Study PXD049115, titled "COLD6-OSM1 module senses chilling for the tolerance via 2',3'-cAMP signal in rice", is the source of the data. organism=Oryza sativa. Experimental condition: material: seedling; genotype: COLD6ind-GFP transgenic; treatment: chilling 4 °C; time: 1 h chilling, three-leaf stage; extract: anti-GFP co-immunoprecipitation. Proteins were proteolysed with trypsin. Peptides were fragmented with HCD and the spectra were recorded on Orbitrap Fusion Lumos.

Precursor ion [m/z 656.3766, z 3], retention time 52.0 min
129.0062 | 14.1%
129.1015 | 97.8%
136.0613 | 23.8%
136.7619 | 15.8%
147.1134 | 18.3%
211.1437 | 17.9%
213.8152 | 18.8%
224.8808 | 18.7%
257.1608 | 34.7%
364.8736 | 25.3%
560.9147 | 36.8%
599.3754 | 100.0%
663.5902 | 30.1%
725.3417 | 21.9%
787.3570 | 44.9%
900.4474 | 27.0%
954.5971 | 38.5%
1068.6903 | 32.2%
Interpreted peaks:
147.11: y1
599.38: y5
954.60: y8
257.16: b2
787.36: b7
900.45: b8
129.10: y1-H2O
211.14: PL internal
Candidate: [Carbamidomethyl]-AKESAQDIINLKPLIEK
Confidence: very low